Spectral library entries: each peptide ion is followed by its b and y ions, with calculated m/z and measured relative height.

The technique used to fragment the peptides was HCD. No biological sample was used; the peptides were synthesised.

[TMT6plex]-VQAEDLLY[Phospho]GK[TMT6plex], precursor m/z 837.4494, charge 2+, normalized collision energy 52
329.239	999	b1
376.276	210	y1
433.297	210	y2
457.297	649	b2
528.334	170	b3
657.377	110	b4
676.327	40	y3
772.404	519	b5
789.411	20	y4
885.488	30	b6
902.495	10	y5

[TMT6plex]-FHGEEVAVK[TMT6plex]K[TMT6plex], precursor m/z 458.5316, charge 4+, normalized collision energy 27
257.652	190	b2^2
286.163	160	b3^2
350.684	420	b4^2
367.270	170	y2^2
376.276	60	y1
377.239	50	b1
415.206	649	b5^2
416.805	310	y3^2
452.323	999	y4^2
464.740	200	b6^2
485.950	20	b9^3
500.258	70	b7^2
501.857	509	y5^2
514.298	170	b2
566.379	519	y6^2
571.319	40	b3
630.900	140	y7^2
659.411	160	y8^2
700.362	50	b4
829.404	60	b5

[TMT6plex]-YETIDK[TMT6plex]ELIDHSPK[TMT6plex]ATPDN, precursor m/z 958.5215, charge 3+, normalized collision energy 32
248.088	20	y2
345.140	110	y3
393.234	70	b1
446.188	30	y4
486.272	10	y7^2
522.276	80	b2
598.317	80	y9^2
604.850	40	b6^2
623.324	30	b3
669.371	160	b7^2
725.913	200	b8^2
736.408	30	b4
782.455	240	b9^2
839.969	999	b10^2
851.435	270	b5
908.498	260	b11^2
952.014	200	b12^2
971.536	230	y7
1012.065	120	y14^2
1058.568	100	y8
1069.578	20	y15^2
1179.170	20	b14^2
1195.627	130	y9
1214.688	20	b15^2
1241.166	10	y18^2
1265.212	20	b16^2
1310.654	40	y10
1337.735	20	b7

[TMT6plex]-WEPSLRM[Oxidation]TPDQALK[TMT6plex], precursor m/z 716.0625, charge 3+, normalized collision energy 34
376.276	714	y1
416.250	285	b1
489.360	428	y2
499.785	285	b6^2
545.292	856	b2
560.397	285	y3
688.456	999	y4
729.377	143	b4
729.866	571	b10^2
801.448	285	y12^2
900.535	571	y6

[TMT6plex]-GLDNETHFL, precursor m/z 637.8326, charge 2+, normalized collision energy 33
132.102	20	y1
279.170	130	y2
400.276	60	b2
416.229	160	y3
498.751	929	b7^2
515.303	190	b3
517.277	60	y4
572.285	310	b8^2
629.346	180	b4
758.388	430	b5
859.436	999	b6
996.495	130	b7

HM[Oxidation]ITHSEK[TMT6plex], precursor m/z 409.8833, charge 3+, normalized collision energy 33
285.102	130	b2
318.650	200	b5^2
365.208	330	y4^2
376.276	639	y1
415.732	220	y5^2
472.274	100	y6^2
499.233	120	b4
505.318	519	y2
545.792	200	y7^2
592.350	999	y3
729.409	90	y4
830.457	50	y5

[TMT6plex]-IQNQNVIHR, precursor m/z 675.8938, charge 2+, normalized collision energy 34
175.119	999	y1
312.178	125	y2
343.254	500	b1
471.313	125	b2
588.838	250	b8^2
827.457	125	b5
880.475	250	y7
926.526	500	b6
1008.533	375	y8
1039.610	500	b7
1176.669	375	b8

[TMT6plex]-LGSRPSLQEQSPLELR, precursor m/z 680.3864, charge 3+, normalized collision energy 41
175.119	749	y1
288.203	999	y2
314.195	50	y5^2
322.208	110	b4^2
343.254	140	b1
370.734	20	b5^2
400.276	80	b2
414.250	50	b6^2
417.246	70	y3
470.793	80	b7^2
487.308	120	b3
530.330	60	y4
534.822	220	b8^2
599.343	360	b9^2
627.382	420	y5
643.409	50	b4
663.372	460	b10^2
698.875	70	y12^2
706.888	599	b11^2
714.414	230	y6
755.415	90	b12^2
776.926	10	y13^2
811.957	150	b13^2
820.442	20	y14^2
842.473	210	y7
848.952	90	y15^2
876.478	140	b14^2
940.578	20	b7
971.516	190	y8
1068.636	20	b8
1099.574	140	y9
1197.679	60	b9
1212.658	70	y10
1299.690	40	y11
1325.737	20	b10
1396.743	230	y12
1412.770	40	b11

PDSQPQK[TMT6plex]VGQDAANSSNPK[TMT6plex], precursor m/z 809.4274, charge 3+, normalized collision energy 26
213.087	200	b2
237.168	40	y2^2
300.119	170	b3
376.276	170	y1
428.178	290	b4
473.328	999	y2
505.777	120	b7^2
555.311	130	b8^2
587.371	180	y3
647.851	30	b10^2
674.403	230	y4
705.365	90	b11^2
761.435	310	y5
776.402	70	b13^2
833.423	40	b14^2
875.478	270	y6
887.497	80	y13^2
946.516	180	y7
951.526	90	y14^2
977.477	40	b17^2
1000.052	599	y15^2
1010.547	90	b7
1017.553	140	y8
1107.598	70	y17^2
1109.615	60	b8
1132.580	90	y9
1166.637	50	b9
1317.660	160	y11
1409.722	30	b11
1416.728	40	y12

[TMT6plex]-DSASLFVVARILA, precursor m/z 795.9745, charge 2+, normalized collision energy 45
203.139	80	y2
345.197	579	b1
432.229	300	b2
472.324	110	y4
503.266	260	b3
543.361	100	y5
590.298	579	b4
638.367	160	b10^2
703.382	999	b5
741.498	100	y7
850.451	939	b6
888.567	90	y8
949.519	529	b7
1001.651	80	y9
1048.588	160	b8
1088.683	160	y10
1119.625	60	b9
1246.752	340	y12

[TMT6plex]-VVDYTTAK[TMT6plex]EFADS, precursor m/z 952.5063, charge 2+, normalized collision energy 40
221.077	10	y2
329.239	999	b1
428.307	300	b2
543.334	979	b3
668.897	80	b8^2
706.397	170	b4
733.419	120	b9^2
806.953	30	b10^2
807.445	150	b5
842.472	10	b11^2
899.985	40	b12^2
908.493	100	b6
925.483	70	y6
979.530	80	b7
1097.568	40	y8
1198.615	30	y9
1361.679	30	y10